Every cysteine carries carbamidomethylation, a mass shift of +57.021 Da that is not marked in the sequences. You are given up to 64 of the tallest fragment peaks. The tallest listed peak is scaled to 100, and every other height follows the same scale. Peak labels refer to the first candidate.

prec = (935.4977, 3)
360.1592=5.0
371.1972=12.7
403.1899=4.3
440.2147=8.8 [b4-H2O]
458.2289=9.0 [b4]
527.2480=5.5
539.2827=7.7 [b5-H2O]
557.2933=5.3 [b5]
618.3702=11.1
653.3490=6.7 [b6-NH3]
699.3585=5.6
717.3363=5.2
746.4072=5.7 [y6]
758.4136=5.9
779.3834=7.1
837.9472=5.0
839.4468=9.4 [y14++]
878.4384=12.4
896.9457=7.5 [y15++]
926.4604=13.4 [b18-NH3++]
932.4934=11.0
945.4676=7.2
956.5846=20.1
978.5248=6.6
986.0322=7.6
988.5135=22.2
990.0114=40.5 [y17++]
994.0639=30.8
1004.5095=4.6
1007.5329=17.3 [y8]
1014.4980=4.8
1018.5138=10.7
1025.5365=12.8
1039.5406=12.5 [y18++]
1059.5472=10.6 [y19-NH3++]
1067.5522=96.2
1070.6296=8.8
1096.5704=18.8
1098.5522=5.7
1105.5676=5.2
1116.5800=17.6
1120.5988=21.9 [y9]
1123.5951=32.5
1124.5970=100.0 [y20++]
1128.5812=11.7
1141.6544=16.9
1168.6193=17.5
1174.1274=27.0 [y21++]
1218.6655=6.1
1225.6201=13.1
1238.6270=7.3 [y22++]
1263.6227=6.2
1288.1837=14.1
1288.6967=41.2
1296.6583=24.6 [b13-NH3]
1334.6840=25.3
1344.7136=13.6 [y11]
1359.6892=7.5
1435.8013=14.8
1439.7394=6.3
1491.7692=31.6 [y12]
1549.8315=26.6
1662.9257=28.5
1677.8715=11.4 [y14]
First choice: LNTEVLGVSVDSVFSHLAW[+3.9949]VQTDRK, moderate, 65% or something unlisted, very low, 35%
Precursor neutral mass: 2803.471 Da

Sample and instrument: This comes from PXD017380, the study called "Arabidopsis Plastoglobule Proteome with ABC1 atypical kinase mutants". Species sampled: Arabidopsis thaliana. Sample details: strain: Col-0; time: 2.5 weeks growth; medium: soil, 16 hour photoperiod. Protease used: trypsin. Tandem mass spectra were obtained on Q Exactive.